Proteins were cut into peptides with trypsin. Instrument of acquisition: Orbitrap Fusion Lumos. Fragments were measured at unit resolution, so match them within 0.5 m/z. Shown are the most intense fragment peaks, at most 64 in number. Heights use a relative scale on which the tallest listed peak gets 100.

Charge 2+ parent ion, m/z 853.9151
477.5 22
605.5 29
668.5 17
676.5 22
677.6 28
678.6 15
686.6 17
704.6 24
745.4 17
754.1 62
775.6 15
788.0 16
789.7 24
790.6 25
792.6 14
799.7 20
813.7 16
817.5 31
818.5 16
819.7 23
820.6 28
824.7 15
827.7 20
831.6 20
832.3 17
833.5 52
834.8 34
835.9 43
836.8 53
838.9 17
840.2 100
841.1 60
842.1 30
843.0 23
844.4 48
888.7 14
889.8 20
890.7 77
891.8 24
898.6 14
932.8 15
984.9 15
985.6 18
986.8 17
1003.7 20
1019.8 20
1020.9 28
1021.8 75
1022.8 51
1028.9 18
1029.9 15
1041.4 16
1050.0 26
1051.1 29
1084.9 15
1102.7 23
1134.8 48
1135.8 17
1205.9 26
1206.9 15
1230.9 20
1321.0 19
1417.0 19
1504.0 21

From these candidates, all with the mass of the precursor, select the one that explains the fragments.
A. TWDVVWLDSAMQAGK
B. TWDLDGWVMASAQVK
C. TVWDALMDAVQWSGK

C
The b and y ions that match come to 4 for A, 2 for B and 18 for C.

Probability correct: 99%
Interpreted peaks:
* 477.5 = y4
* 605.5 = y5 +Q
* 704.6 = y6 +V
* 775.6 = y7 +A
* 890.7 = y8 +D
* 1021.8 = y9 +M
* 1134.8 = y10 +L
* 1205.9 = y11 +A
* 754.1 = y13^2 +WD
* 686.6 = b6
* 817.5 = b7 +M
* 1003.7 = b9 +DA
* 1102.7 = b10 +V
* 1230.9 = b11 +Q
* 1417.0 = b12 +W
* 1504.0 = b13 +S
* 668.5 = b6-H2O
* 799.7 = b7-H2O
* 985.6 = b9-H2O
* 789.7 = a7
* 818.5 = b7 isotope
* 891.8 = y8 isotope
* 1022.8 = y9 isotope
* 1135.8 = y10 isotope
* 1206.9 = y11 isotope